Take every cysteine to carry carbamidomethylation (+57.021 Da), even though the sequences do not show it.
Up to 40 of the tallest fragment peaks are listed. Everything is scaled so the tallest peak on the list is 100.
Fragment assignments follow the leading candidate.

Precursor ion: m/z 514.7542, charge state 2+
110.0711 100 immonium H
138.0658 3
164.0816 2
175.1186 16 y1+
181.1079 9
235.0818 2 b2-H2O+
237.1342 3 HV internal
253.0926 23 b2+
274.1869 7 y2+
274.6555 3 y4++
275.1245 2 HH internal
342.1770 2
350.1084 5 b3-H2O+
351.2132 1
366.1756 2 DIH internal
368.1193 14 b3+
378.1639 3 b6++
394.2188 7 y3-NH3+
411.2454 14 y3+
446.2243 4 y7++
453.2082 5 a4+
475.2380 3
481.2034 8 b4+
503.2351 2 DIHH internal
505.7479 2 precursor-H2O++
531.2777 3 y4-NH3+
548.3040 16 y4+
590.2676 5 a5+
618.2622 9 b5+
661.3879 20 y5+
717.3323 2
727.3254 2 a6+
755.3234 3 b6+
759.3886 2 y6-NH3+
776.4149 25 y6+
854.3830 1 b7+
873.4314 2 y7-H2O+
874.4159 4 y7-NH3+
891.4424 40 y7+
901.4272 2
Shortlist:
#1 HDDIHHVR [0.99]
Elemental formula: C43H65N17O13 | Calculated monoisotopic mass: 1027.4948 Da | Mass error: -0.9 ppm | Intensity explained: 94% | Backbone bonds with an ion: 7 of 7 | Protein: 11-beta-hydroxysteroid dehydrogenase 1 (HSD11B1, P28845) | Precursor neutral mass: 1027.494 Da | Order taken from the database: none

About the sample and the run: Sample source (organism): Homo sapiens. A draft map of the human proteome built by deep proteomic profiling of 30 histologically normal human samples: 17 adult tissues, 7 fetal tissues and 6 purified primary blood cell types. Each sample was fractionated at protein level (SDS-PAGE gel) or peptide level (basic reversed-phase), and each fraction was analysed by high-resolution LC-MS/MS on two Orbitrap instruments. Sample conditions: clinical group: histologically normal; time: adult; material: liver; extract: basic reversed-phase peptide fractionation; method: basic reversed-phase fractionation, LTQ Orbitrap Velos; fraction: 14. The peptide ions were fragmented by HCD.